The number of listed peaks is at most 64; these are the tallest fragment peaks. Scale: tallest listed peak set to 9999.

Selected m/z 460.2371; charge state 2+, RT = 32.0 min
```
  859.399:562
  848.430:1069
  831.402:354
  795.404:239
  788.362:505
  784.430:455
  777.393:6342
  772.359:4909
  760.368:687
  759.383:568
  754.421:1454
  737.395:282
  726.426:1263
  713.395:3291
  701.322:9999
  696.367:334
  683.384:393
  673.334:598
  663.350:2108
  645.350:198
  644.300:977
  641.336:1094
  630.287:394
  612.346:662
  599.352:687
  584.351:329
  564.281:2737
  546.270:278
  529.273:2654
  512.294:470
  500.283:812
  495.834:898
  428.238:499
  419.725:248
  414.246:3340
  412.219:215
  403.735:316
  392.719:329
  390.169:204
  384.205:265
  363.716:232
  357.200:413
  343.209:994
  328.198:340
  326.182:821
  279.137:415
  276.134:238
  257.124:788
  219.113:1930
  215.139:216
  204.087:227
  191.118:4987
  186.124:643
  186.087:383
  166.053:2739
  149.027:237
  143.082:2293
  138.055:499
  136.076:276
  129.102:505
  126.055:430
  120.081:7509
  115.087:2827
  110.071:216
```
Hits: {"AANVRELM[Oxidation]": 0.99}
Modified residues: oxidation on M8
Elemental formula: C37H66N12O13S
Calculated mass: 918.4593 Da
Error: +0.4 ppm
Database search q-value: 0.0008
Species: Homo sapiens
Residues whose order the peaks leave open: none
Annotation: 115.087: a2, 143.082: b2, 166.053: y1, 215.139: y2-CH4SO, 257.124: b3, 279.137: y2, 390.169: y3-H2O, 428.238: p-CH4SO(2+), 500.283: y4-CH4SO, 512.294: b5, 546.270: y4-H2O, 564.281: y4, 599.352: y5-CH4SO, 641.336: b6, 663.350: y5, 713.395: y6-CH4SO, 726.426: a7, 737.395: b7-NH3, 754.421: b7, 759.383: y6-H2O, 760.368: y6-NH3, 777.393: y6, 784.430: y7-CH4SO, 831.402: y7-NH3, 848.430: y7

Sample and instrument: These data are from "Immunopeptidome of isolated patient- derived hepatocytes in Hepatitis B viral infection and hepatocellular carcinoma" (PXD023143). In terms of species, the sample is from Homo sapiens. The sample: extract: HLA-I bound peptides (immunoprecipitation). No protease digestion was performed before the peptides were measured. Instrument: Orbitrap Fusion Lumos, HCD.